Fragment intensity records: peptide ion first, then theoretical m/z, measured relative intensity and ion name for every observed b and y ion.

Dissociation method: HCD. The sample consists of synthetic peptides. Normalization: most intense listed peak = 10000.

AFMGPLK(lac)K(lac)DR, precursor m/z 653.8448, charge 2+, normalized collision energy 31
<peaks>
#1 [175.1190,2578] (y1)
#2 [219.1128,7329] (b2)
#3 [290.1459,999] (y2)
#4 [350.1533,818] (b3)
#5 [402.2347,352] (y5(2+))
#6 [407.1747,682] (b4)
#7 [450.7611,6104] (y6(2+))
#8 [479.2718,4121] (y7(2+))
#9 [490.2620,2311] (y3)
#10 [504.2275,348] (b5)
#11 [509.2755,24] (b8(2+))
#12 [544.7921,1842] (y8(2+))
#13 [566.7890,86] (b9(2+))
#14 [618.3263,208] (y9(2+))
#15 [690.3781,3782] (y4)
#16 [803.4622,895] (y5)
#17 [900.5149,7754] (y6)
#18 [957.5364,10000] (y7)
#19 [1088.5769,4917] (y8)
#20 [1235.6453,97] (y9)
</peaks>

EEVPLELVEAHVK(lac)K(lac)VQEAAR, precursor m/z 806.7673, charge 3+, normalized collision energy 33
<peaks>
#1 [175.1190,2021] (y1)
#2 [246.1561,728] (y2)
#3 [259.0925,9038] (b2)
#4 [317.1932,778] (y3)
#5 [358.1609,706] (b3)
#6 [446.2358,526] (y4)
#7 [574.2944,1764] (y5)
#8 [655.3647,2274] (y10(2+))
#9 [673.3535,1511] (b12(2+))
#10 [673.3628,1511] (y6)
#11 [690.8834,1857] (y11(2+))
#12 [755.4046,1407] (y12(2+))
#13 [804.9388,2512] (y13(2+))
#14 [861.4809,3843] (y14(2+))
#15 [873.4696,2649] (b14(2+))
#16 [873.4789,2649] (y7)
#17 [926.0021,6440] (y15(2+))
#18 [982.5442,2854] (y16(2+))
#19 [1031.0706,10000] (y17(2+))
#20 [1073.5950,4258] (y8)
#21 [1080.6047,770] (y18(2+))
#22 [1172.6633,3774] (y9)
#23 [1309.7223,3152] (y10)
#24 [1380.7594,1868] (y11)
#25 [1509.8020,2244] (y12)
#26 [1608.8704,755] (y13)
</peaks>

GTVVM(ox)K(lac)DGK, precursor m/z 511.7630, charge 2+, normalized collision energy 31
<peaks>
#1 [147.1128,3245] (y1)
#2 [159.0764,2954] (b2)
#3 [204.1343,2261] (y2)
#4 [258.1448,2524] (b3)
#5 [319.1612,1511] (y3)
#6 [333.6600,108] (y5(2+))
#7 [357.2133,401] (b4)
#8 [383.1942,1951] (y6(2+))
#9 [410.1995,109] (b7(2+))
#10 [432.7284,979] (y7(2+))
#11 [519.2773,3726] (y4)
#12 [666.3127,7192] (y5)
#13 [765.3811,10000] (y6)
#14 [819.3917,60] (b7)
#15 [864.4495,2500] (y7)
</peaks>

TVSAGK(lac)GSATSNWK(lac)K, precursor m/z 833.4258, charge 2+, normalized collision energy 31
<peaks>
#1 [147.1128,5337] (y1)
#2 [201.1234,6987] (b2)
#3 [288.1554,1945] (b3)
#4 [347.2289,1680] (y2)
#5 [359.1925,819] (b4)
#6 [416.2140,2903] (b5)
#7 [533.3082,2198] (y3)
#8 [625.8224,709] (y10(2+))
#9 [647.3511,2651] (y4)
#10 [660.3149,56] (b13(2+))
#11 [673.3515,624] (b7)
#12 [734.3832,2271] (y5)
#13 [760.3835,152] (b8)
#14 [782.9019,129] (y14(2+))
#15 [831.4207,346] (b9)
#16 [835.4308,2021] (y6)
#17 [906.4680,2416] (y7)
#18 [993.5000,1973] (y8)
#19 [1050.5215,10000] (y9)
#20 [1133.5433,94] (b12)
#21 [1250.6376,1272] (y10)
#22 [1307.6591,2910] (y11)
#23 [1319.6227,131] (b13)
#24 [1378.6962,1229] (y12)
#25 [1465.7281,1934] (y13)
#26 [1519.7388,73] (b14)
</peaks>

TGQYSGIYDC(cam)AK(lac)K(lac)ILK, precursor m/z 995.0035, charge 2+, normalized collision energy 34
<peaks>
#1 [147.1128,4292] (y1)
#2 [159.0764,2517] (b2)
#3 [260.1969,1312] (y2)
#4 [287.1350,10000] (b3)
#5 [373.2809,1191] (y3)
#6 [573.3970,5063] (y4)
#7 [594.2518,1776] (b6)
#8 [773.5131,2576] (y5)
#9 [844.5502,1689] (y6)
</peaks>